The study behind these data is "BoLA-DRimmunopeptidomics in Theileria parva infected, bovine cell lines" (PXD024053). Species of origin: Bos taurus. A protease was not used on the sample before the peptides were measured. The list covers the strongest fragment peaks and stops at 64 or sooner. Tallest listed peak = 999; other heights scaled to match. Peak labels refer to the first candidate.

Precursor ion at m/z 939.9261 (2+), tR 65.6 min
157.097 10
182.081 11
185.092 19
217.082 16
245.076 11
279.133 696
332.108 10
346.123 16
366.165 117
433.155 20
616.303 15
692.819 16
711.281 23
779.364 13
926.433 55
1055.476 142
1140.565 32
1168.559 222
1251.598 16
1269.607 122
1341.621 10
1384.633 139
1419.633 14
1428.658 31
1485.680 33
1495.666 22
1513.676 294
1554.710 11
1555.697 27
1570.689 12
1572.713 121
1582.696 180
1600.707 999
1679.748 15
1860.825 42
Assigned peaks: 182.081 = y1 +Y, 279.133 = y2 +P, 366.165 = y3 +S, 711.281 = y6 +TDE, 1419.633 = y11, 616.303 = b6, 779.364 = b7 +Y, 926.433 = b8 +F, 1055.476 = b9 +E, 1168.559 = b10 +I, 1269.607 = b11 +T, 1384.633 = b12 +D, 692.819 = b12^2, 1513.676 = b13 +E, 1600.707 = b14 +S, 1251.598 = b11-H2O, 1495.666 = b13-H2O, 1582.696 = b14-H2O, 1679.748 = b15-H2O, 1140.565 = a10, 1485.680 = a13, 1572.713 = a14, 157.097 = int. SP-CO, 185.092 = int. SP, 217.082 = int. TD, 245.076 = int. DE, 332.108 = int. DES, 346.123 = int. TDE, 433.155 = int. TDES
Likeliest peptide: GDSSIRYFEITDESPY
Assignment confidence: 99%
Alternatives: n/a
Mods: none
Chemical formula: C83H119N19O31
Theoretical neutral mass: 1877.8319 Da
Mass error: +3.0 ppm
Share of listed intensity explained: 96%
Source protein: Coronin (CORO1C, A0AAA9SY31)
Location: 325-340
Taxon: Bos taurus
Order not shown by the fragments: G1-I5